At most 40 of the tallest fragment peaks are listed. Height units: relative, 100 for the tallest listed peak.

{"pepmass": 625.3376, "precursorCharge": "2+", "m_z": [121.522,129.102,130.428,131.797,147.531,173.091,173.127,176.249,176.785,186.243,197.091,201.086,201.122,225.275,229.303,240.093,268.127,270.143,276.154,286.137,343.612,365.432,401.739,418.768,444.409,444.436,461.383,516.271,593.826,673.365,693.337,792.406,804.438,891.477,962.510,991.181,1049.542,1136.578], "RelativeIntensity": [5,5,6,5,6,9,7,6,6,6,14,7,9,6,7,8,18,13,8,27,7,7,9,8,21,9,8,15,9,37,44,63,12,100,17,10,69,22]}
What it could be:
1) LSSASTSQVLEK, probability 0.99
Modified residues: none
Chemical formula: C52H92N14O21
Calculated monoisotopic mass: 1248.6561 Da
Matched intensity: 43%
Measured neutral mass: 1248.661 Da
Residues the ladder does not order: T6-L10, E11-K12
What each peak is: 891.48 -> y8, 1049.54 -> y10, 1136.58 -> y11, 962.51 -> y9, 516.27 -> y10-H2O^2+, 270.14 -> b3-H2O, 804.44 -> y7, 201.12 -> b2, 276.15 -> y2, 173.13 -> a2, 129.10 -> y1-H2O

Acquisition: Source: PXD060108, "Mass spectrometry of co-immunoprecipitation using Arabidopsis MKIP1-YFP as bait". Species sampled: Arabidopsis thaliana. Conditions of this sample: strain: Col-0; extract: anti-YFP co-immunoprecipitate. Protein cleavage by trypsin. What were the spectra measured on? Q Exactive. Multiply charged fragments may be listed at their singly charged m/z, since the data were charge-deconvoluted.